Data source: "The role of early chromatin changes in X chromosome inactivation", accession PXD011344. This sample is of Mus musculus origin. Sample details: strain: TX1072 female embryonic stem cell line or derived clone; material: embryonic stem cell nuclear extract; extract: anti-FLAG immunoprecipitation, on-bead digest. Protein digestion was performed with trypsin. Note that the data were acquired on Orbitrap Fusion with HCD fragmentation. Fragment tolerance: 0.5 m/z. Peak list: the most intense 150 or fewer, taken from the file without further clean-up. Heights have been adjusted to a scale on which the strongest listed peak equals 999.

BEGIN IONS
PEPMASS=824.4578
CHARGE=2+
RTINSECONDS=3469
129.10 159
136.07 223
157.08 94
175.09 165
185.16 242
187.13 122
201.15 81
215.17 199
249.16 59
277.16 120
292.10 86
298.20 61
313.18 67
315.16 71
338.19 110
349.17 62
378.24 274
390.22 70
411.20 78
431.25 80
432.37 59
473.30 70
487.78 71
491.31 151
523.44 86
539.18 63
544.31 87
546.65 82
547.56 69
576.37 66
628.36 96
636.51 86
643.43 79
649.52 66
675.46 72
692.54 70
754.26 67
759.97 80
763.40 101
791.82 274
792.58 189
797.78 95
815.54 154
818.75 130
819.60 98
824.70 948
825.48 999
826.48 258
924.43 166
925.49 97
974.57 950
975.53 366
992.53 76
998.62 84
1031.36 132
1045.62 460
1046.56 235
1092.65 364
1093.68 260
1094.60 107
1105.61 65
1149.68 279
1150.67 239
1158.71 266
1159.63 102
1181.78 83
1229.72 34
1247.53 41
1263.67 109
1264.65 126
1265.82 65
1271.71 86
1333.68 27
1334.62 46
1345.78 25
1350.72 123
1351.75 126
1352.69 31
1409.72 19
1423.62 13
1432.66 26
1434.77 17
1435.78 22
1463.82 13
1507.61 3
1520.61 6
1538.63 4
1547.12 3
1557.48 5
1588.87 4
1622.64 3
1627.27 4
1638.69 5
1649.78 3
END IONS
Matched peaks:
y10+	1092.65
y11+	1149.68
y10+ iso1	1093.68
b2+	185.16
y11+ iso1	1150.67
imm Y	136.07
y8+	924.43
y1+	175.09
prec-H2O++	815.54
y13+ iso1	1351.75
y13+	1350.72
y2+	338.19
y12+	1263.67
y8+ iso1	925.49
a2+ or y1-H2O+	157.08
b7-NH3+	636.51
b6-NH3+	539.18
b3+	298.20
y13-NH3+	1333.68
y14+	1463.82
Best hit: LALSNGPAVSSTLVYR, probability 99%
Modified residues: none
Molecular formula: C73H122N20O23
Calculated mass: 1646.8992 Da
Intensity explained: 24%
Bonds covered: 8 of 15
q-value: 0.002
Protein: Serine-rich coiled-coil domain-containing protein 2 (Ccser2, Q3UHI0)
Position in protein: 300-315
Protein's organism: Mus musculus
Stretches of unproven order: L1-A2, P7-A8, V9-V14